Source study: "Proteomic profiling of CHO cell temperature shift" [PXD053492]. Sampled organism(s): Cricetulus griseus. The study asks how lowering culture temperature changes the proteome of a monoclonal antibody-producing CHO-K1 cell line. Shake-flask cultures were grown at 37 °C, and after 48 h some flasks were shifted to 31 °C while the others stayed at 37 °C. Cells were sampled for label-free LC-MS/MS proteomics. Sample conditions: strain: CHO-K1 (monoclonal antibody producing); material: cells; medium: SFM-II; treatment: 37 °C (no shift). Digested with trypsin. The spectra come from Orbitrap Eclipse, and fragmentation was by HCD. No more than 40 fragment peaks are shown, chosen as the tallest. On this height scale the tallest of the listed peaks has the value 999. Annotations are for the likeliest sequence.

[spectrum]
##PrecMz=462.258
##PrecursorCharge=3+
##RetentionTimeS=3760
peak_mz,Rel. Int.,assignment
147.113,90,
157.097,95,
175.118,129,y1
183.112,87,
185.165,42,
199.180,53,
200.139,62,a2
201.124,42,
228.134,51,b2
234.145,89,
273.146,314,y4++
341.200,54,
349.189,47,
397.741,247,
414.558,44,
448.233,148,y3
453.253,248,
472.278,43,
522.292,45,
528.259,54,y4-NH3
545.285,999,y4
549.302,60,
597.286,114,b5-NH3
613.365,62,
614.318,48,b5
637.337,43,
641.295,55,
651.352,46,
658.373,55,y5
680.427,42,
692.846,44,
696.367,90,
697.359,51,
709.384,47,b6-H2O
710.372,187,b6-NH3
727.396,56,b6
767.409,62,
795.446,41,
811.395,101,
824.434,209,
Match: QVEKELLPC(cam)LR, probability 0.99
PTMs: carbamidomethylation on C9
Elemental formula: C60H105N17O18S
Calculated mass: 1383.7544 Da
Intensity explained: 52%
Bonds covered: 6 of 10
Observed mass: 1383.752 Da
Order taken from the database: Q1-V2, E3-E5, C9-L10